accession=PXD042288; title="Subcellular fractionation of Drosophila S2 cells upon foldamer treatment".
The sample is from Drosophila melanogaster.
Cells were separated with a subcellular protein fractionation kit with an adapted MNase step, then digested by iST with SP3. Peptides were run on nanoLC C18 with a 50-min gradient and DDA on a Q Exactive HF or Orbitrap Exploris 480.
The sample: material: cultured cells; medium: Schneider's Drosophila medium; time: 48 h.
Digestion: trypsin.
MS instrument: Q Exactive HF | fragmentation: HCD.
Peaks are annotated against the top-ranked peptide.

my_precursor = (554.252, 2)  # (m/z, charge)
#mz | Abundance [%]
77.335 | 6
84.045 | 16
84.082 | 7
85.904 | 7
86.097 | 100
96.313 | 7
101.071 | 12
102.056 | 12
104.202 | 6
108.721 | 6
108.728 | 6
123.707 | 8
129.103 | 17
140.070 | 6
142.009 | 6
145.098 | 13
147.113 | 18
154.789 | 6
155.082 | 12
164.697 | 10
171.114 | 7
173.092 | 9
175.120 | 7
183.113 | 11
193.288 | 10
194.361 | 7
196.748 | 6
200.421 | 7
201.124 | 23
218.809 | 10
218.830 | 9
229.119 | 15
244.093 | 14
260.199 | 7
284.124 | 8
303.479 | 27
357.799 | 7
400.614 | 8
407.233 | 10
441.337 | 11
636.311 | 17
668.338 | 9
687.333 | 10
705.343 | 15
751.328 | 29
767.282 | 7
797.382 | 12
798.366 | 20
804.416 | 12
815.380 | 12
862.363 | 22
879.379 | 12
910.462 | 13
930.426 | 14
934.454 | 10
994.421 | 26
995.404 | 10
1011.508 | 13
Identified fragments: y1 = 147.113, y2 = 260.199, y3 = 407.233, y5 = 636.311, y6 = 751.328, y7 = 879.379, y8 = 994.421, b2 = 229.119, y1-H2O = 129.103, y6-CH4SO = 687.333, y7-NH3 = 862.363, a2 = 201.124, Imm-Q-NH3 = 84.045, Imm-K-NH3 = 84.082, Imm-L/I = 86.097, Imm-Q = 101.071
Suggested sequence: LDQDNDM(+15.99)LK (0.99)
Modified residues: oxidation on M7; Formula: C44H74N12O19S; Share of listed intensity explained: 45%; Cleavages seen: 7 of 8; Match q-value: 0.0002; Protein match: Grasp65 (Grasp65, Q9VW57); Protein's organism: Drosophila melanogaster